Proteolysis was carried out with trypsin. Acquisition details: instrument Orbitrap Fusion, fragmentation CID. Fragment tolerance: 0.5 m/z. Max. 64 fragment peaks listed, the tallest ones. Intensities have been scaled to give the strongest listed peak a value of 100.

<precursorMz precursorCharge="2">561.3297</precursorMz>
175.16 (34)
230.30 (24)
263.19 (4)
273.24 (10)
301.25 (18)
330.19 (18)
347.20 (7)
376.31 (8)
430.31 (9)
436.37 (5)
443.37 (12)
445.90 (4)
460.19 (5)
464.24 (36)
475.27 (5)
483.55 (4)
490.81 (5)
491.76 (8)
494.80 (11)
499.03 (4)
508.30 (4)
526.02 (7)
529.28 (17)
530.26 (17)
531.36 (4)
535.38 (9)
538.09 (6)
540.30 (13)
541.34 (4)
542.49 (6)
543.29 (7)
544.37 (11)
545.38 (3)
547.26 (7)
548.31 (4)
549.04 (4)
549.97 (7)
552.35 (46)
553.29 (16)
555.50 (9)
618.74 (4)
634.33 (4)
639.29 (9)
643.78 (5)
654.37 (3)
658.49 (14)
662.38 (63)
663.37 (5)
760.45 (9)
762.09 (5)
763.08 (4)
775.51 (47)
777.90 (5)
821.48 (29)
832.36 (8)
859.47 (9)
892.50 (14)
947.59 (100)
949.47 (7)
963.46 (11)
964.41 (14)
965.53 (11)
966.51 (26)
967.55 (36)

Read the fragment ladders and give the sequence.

The 2+ precursor ion, m/z 561.3297, has neutral mass 1120.645 Da.

y-ion ladder, read starting at the C-terminus, from H2O plus a proton (19.018):
y1 175.16: +156.14 = R
y3 347.20: +172.04 = tentatively A + T, or D + G, order unknown
y4 460.19: +112.99 = L/I
y6 658.49: +198.30 = tentatively P + T, or V + V, order unknown
y7 821.48: +162.99 = Y
MH+ - last y ion: 300.17 = A with the terminal +229.16

b series, reading in from the N-terminus, initial value a proton (1.007):
b1 301.25: +300.24 = A with the terminal +229.16
b2 464.24: +162.99 = Y
b4 662.38: +198.14 = tentatively P + T, or V + V, order unknown
b5 775.51: +113.13 = L/I
b7 947.59: +172.08 = tentatively A + T, or D + G, order unknown
MH+ less water exceeds the last b ion by 156.05, corresponding to R

That gives [TMT6plex]-AY[198.14]L[172.08]R; these steps do not settle the rest. L stands for leucine or isoleucine, which have the same mass.

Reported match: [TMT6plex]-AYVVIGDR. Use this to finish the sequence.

VV weighs 198.137, for the gap of 198.14.
GD weighs 172.048, for the gap of 172.08.
Whole peptide: calculated 1120.644 Da, measured 1120.645.

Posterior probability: 98%
Ions assigned:
175.16 → y1
273.24 → a1
301.25 → b1
330.19 → y3-17 or y6^2
347.20 → y3
436.37 → a2
460.19 → y4
464.24 → b2
535.38 → a3
552.35 → parent-18^2
658.49 → y6
662.38 → b4
663.37 → b4+i
775.51 → b5
821.48 → y7
947.59 → b7